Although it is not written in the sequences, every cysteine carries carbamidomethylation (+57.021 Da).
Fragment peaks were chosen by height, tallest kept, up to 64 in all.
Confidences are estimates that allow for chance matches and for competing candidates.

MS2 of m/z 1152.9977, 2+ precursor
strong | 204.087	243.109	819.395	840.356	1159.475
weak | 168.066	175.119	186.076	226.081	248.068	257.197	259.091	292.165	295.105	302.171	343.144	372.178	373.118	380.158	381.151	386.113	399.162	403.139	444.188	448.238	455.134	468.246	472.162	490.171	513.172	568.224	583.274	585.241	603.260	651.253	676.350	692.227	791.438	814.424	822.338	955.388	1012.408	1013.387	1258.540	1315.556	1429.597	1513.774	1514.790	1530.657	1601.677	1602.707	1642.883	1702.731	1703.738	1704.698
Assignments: 468.246 -> y4 | 583.274 -> y5 | 840.356 -> y7 | 955.388 -> y8 | 1012.408 -> y9 | 1159.475 -> y10 | 1258.540 -> y11 | 1315.556 -> y12 | 1429.597 -> y13 | 1530.657 -> y14 | 1601.677 -> y15 | 1702.731 -> y16 | 243.109 -> b2 | 403.139 -> b3 | 490.171 -> b4 | 603.260 -> b5 | 292.165 -> y2-H2O | 822.338 -> y7-H2O | 226.081 -> b2-NH3 | 386.113 -> b3-NH3 | 472.162 -> b4-H2O | 585.241 -> b5-H2O | 1704.698 -> b16-H2O | 248.068 -> int CS | 302.171 -> int SIT | 373.118 -> int DPC | 1703.738 -> y16 M+1
Candidate sequences:
1) NQCSITATNGVFGDPCDGTYK (high)
Chemical formula: C95H145N27O36S2
Calculated monoisotopic mass: 2303.9787 Da
Share of listed intensity explained: 62%
Backbone bonds with an ion: 15 of 20
Protein: SUEL-type lectin domain-containing protein (DPMN_096339, A0A9D4L9P8)
Location: 340-360
Taxon: Dreissena polymorpha
Neutral mass: 2303.981 Da
Order not shown by the fragments: N1-Q2, P15-C16, G18-K21

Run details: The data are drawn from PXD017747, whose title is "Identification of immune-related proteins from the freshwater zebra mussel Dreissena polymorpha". The sample under study is from Dreissena polymorpha. Enzyme used for proteolysis: trypsin. Acquisition was done on Q Exactive HF.